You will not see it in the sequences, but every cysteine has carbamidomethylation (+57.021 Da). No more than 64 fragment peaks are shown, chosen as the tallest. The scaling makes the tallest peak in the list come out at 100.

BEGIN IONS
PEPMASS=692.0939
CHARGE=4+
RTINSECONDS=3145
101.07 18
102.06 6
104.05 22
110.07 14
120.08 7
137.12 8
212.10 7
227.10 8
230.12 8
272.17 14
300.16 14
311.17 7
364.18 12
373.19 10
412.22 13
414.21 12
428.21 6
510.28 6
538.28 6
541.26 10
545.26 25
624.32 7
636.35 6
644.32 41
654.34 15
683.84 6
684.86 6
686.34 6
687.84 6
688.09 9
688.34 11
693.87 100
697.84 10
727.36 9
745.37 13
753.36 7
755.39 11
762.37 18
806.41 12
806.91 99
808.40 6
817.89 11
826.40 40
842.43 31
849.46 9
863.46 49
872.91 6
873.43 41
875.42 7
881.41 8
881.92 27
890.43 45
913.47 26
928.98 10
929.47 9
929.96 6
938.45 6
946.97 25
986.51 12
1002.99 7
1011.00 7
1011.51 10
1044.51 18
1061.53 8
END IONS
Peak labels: {"101.07": "imm. Q", "102.06": "imm. E", "104.05": "imm. M", "110.07": "imm. H", "212.10": "int TQ-H2O", "230.12": "int TQ", "272.17": "y2", "364.18": "b6-H2O^2+", "373.19": "b6^2+", "414.21": "b3", "428.21": "b7-H2O^2+", "510.28": "y4", "545.26": "b4", "624.32": "y5", "644.32": "b5", "686.34": "b11^2+", "687.84": "prec-NH3^4+", "688.09": "prec-NH3^4+ isotope", "688.34": "prec-NH3^4+ 2nd isotope", "697.84": "y11^2+", "727.36": "b6-H2O", "745.37": "b6", "753.36": "y6", "762.37": "y12^2+", "817.89": "y13-NH3^2+", "826.40": "y13^2+", "873.43": "b7", "881.41": "y14-H2O^2+", "881.92": "y14-NH3^2+", "890.43": "y14^2+", "938.45": "y15-NH3^2+", "946.97": "y15^2+", "986.51": "b8", "1011.00": "y16^2+", "1011.51": "y16^2+ isotope", "1061.53": "y17^2+"}
Possible peptides:
- RQEMVTQLQQELRNEEENTHPR (99%)
Modified residues: none
Calculated monoisotopic mass: 2764.3311 Da
Bond coverage: 13 of 21
Species: Homo sapiens
Measured neutral mass: 2764.346 Da
Order taken from the database: R1-E3, L12-E16, T19-H20, P21-R22

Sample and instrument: The biological source of the sample is Homo sapiens. Sample conditions: extract: whole proteome; method: triplex SILAC (light/medium/heavy), basic reversed-phase fractionation, Q Exactive; silac mix: light DMSO, medium lenalidomide 1 uM, heavy lenalidomide 10 uM; fraction: 18. Proteolysis: trypsin. The technique used to fragment the peptides was HCD.